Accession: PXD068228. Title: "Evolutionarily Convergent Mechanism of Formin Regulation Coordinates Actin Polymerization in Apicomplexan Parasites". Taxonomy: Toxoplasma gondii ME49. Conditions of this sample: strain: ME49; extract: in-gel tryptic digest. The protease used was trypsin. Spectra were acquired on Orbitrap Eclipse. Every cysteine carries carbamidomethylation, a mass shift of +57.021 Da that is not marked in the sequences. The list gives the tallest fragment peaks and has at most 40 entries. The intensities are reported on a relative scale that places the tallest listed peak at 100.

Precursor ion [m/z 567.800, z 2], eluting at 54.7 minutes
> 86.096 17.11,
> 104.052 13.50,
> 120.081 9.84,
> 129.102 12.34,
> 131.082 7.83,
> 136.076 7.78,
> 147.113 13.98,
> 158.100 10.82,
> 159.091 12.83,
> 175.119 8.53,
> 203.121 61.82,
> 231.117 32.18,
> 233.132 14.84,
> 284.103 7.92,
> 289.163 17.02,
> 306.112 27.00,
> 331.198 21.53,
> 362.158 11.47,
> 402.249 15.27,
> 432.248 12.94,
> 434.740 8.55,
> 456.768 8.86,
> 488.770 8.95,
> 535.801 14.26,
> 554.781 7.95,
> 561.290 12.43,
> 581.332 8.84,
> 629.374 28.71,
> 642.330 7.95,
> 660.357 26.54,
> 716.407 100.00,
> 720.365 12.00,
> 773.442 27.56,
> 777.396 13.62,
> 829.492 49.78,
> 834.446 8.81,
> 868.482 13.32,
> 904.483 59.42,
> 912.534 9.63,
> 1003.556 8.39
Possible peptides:
- MVMLVETPSK: high, 99%
Elemental formula: C49H87N11O15S2 | Theoretical neutral mass: 1133.5825 Da | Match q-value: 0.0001 | Protein: non-specific serine/threonine protein kinase (ROP33, S8GP43) | Protein's organism: Toxoplasma gondii
Interpreted peaks:
147.113	y1
331.198	y3
432.248	y4
561.290	y5
660.357	y6
773.442	y7
904.483	y8
1003.556	y9
231.117	b2
362.158	b3
129.102	y1-18
203.121	a2
86.096	immonium L/I
104.052	immonium M